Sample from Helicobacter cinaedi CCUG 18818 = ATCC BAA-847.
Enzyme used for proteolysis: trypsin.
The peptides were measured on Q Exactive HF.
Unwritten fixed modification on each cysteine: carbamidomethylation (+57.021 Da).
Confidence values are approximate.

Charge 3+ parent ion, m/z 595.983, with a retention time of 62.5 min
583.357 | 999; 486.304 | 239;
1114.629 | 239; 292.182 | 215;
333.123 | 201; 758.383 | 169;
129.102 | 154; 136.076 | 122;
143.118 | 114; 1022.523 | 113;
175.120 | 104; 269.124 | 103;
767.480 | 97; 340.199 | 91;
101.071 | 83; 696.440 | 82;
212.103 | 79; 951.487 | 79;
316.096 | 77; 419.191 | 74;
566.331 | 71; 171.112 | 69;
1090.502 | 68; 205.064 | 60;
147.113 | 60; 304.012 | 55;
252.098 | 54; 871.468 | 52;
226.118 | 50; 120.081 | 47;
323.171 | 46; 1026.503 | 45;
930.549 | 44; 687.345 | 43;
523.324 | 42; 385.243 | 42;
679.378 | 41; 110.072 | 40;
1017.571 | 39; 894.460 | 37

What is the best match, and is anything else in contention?
M[+15.9949]GQPNKPSYAIPPTIR
Match confidence: secure

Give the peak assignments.
| m/z | ion |
|---|---|
| 101.071 | Q immonium |
| 136.076 | Y immonium |
| 175.120 | y1 |
| 205.064 | b2 |
| 212.103 | internal PN |
| 226.118 | internal QP |
| 269.124 | b3-CH4SO |
| 292.182 | y5(2+) |
| 316.096 | b3-NH3 |
| 333.123 | b3 |
| 340.199 | internal PNK |
| 419.191 | internal PSYA |
| 486.304 | y4 |
| 566.331 | y5-NH3 |
| 583.357 | y5 |
| 687.345 | internal PNKPSY |
| 696.440 | y6 |
| 767.480 | y7 |
| 930.549 | y8 |
| 1017.571 | y9 |
| 1026.503 | b10-CH4SO |
| 1090.502 | b10 |
| 1114.629 | y10 |

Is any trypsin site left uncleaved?
There are none.

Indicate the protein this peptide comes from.
Pyridine nucleotide-disulfide oxidoreductase (trxB_2, A0AAI8ML46), residues 129 to 144.

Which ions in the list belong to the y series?
y1, y4, y5, y6, y7, y8, y9 and y10.